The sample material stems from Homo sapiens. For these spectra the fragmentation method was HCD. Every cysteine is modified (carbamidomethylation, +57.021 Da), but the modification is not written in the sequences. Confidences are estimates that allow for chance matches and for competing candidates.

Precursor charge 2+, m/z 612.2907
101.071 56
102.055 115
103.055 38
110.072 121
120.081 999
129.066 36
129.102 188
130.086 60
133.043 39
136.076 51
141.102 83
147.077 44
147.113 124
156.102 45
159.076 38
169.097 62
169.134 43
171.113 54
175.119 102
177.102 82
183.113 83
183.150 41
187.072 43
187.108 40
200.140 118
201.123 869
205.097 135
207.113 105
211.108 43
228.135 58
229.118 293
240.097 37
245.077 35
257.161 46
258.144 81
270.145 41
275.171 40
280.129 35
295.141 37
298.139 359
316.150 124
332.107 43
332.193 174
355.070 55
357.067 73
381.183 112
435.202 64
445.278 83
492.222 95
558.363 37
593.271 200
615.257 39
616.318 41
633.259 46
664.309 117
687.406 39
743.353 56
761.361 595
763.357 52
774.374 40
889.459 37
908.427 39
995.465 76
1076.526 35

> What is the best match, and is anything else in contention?
N[Deamidated]ISFPATGCQK
Assignment confidence: confident, 99%

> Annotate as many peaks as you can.
F immonium = 120.08, a2 = 201.12, y7 = 761.36, b3-H2O = 298.14, b2 = 229.12, y5 = 593.27, y1-H2O = 129.10, y1 = 147.11, b3 = 316.15, y6 = 664.31, y7++ = 381.18, y4 = 492.22, int(PA-CO) = 141.10, y2-NH3 = 258.14, y9 = 995.47, y3 = 435.20, int(PA) = 169.10, y1-NH3 = 130.09, y7-H2O = 743.35, Q immonium = 101.07, y2-H2O = 257.16, b2-H2O = 211.11, int(PAT) = 270.15, y2 = 275.17, y8 = 908.43, C(cam) immonium = 133.04, int(PATGCQ) = 615.26, int(TG) = 159.08

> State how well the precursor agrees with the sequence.
The calculated value is m/z 612.2899, and the resulting error is +1.3 ppm.

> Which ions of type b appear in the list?
b2 and b3.

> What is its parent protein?
Small ribosomal subunit protein eS6 (RPS6, P62753), residues 4 to 14.